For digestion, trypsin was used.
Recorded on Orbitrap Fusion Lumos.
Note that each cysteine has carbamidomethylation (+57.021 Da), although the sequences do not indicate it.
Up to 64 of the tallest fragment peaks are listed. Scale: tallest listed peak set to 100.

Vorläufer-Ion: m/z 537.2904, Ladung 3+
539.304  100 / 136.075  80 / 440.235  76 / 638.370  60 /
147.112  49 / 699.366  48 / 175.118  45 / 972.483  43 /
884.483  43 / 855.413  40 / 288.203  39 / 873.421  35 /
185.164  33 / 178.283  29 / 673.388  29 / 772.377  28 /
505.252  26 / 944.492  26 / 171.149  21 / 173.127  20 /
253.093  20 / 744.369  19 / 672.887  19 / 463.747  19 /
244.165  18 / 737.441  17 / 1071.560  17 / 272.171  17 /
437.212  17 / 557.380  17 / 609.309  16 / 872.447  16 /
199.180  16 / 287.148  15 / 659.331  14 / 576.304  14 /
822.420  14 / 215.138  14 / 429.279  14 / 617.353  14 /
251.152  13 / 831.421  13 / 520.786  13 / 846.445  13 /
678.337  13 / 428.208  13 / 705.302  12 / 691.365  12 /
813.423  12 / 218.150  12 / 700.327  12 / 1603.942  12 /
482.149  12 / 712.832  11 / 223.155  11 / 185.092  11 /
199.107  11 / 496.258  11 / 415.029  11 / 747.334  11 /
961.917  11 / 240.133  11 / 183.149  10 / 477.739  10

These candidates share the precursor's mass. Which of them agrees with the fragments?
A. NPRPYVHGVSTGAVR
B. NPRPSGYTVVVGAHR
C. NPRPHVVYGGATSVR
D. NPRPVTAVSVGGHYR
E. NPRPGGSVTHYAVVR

B, sequence NPRPSGYTVVVGAHR.

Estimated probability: 99%
Explained peaks: 539.304: y5 | 136.075: imm. Y | 440.235: y4 | 638.370: y6 | 175.118: y1 | 972.483: b9 | 855.413: b8-H2O | 873.421: b8 | 772.377: b7 | 944.492: a9 | 737.441: y7 | 1071.560: b10 | 437.212: b8^2+ | 609.309: b6 | 520.786: y10-H2O^2+ | 428.208: b8-H2O^2+ | 691.365: y13-NH3^2+ | 185.092: internal PS | 477.739: b9-H2O^2+